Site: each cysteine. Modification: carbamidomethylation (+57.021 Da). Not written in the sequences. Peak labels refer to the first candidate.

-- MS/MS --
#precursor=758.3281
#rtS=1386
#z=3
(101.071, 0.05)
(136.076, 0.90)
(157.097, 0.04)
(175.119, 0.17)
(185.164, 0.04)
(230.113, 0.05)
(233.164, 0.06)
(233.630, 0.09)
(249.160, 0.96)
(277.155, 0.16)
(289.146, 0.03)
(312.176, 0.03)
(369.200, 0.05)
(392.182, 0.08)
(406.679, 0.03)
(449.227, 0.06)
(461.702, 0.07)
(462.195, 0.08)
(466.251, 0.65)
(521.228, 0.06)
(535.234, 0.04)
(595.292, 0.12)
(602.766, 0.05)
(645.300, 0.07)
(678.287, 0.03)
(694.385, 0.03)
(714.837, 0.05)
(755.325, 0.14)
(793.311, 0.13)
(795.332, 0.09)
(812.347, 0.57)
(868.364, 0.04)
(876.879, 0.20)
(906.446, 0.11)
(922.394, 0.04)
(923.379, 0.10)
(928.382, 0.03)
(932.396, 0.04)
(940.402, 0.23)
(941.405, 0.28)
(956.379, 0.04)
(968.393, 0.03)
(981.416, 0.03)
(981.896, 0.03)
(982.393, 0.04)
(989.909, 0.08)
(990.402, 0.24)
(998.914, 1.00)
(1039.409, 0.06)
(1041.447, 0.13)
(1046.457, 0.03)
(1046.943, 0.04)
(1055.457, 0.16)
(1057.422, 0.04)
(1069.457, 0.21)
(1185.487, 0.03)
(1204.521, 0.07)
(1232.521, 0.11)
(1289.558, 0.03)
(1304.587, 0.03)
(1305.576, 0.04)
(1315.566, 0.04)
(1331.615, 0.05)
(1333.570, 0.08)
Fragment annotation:
- 101.07: Q immonium
- 136.08: Y immonium
- 175.12: y1
- 230.11: internal TQ
- 233.63: y4++
- 249.16: a2
- 277.16: b2
- 289.15: y5-H2O++
- 312.18: y2
- 369.20: y3
- 392.18: b3
- 406.68: y7++
- 449.23: y4-NH3
- 461.70: y8-H2O++
- 462.20: y8-NH3++
- 466.25: y4
- 521.23: b4
- 535.23: b8++
- 595.29: y5
- 602.77: y10++
- 755.33: y6
- 812.35: y7
- 868.36: y14-NH3++
- 876.88: y14++
- 922.39: y8-H2O
- 923.38: y8-NH3
- 932.40: y15-H2O++
- 940.40: y8
- 941.41: y15++
- 989.91: y16-H2O++
- 990.40: y16-NH3++
- 998.91: y16++
- 1041.45: y9
- 1046.46: y17-H2O++
- 1046.94: y17-NH3++
- 1055.46: y17++
- 1069.46: b8
- 1204.52: y10
- 1232.52: b9
- 1305.58: a10
- 1315.57: b10-H2O
- 1333.57: b10
Putative IDs:
#1 YIDEYRNDYTQGCEPGHR (99%)
Modified residues: only the fixed ones; Molecular formula: C96H137N29O34S; Precursor mass error: +0.9 ppm; Explained intensity: 87%; Bond coverage: 14 of 17

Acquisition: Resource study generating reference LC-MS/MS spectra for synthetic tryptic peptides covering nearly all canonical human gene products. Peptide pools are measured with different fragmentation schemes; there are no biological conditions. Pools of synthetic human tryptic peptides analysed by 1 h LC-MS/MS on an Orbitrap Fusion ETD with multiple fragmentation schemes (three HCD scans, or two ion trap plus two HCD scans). Recorded for this sample: run type: standard. The spectra were recorded with HCD fragmentation. The sample consists of synthetic peptides.